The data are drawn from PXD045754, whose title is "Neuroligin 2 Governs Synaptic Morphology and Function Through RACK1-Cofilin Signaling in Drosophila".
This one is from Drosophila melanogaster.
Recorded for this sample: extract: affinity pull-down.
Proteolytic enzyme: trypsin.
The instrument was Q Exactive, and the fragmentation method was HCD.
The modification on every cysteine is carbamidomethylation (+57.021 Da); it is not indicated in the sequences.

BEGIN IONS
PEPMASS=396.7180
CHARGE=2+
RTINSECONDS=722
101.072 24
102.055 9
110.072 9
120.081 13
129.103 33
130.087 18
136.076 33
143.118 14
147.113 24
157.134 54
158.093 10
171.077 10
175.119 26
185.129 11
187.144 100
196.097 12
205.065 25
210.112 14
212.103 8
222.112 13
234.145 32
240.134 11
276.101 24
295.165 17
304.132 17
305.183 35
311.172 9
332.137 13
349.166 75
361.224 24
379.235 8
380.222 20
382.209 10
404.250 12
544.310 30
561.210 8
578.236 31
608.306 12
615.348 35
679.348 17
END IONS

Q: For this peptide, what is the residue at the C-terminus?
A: Lysine [K].

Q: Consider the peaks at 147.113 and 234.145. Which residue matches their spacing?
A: Gap of 87.032 observed, consistent with residue mass 87.032 for serine (S).

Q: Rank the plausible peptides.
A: LAGM[+15.9949]VASK - confident

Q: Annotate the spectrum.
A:
y1-H2O 129.103
y1-NH3 130.087
y1 147.113
a2 157.134
b2 185.129
y2 234.145
int(AGM[+15.9949]) 276.101
int(GM[+15.9949]V) 304.132
y3 305.183
y4 404.250
y6-CH4SO 544.310
y6 608.306
y7-CH4SO 615.348
y7 679.348

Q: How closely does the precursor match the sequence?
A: +0.4 ppm, based on a calculated m/z of 396.7178.

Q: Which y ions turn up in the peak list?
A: y1, y2, y3, y4, y6 and y7.

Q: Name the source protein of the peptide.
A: 26S proteasome non-ATPase regulatory subunit 1 (Rpn2, Q9V3P6), residues 60 to 67.

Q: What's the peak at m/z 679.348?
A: The peak at m/z 679.348 comes from y7, that is, the last 7 residues (AGMVASK), charge 1+.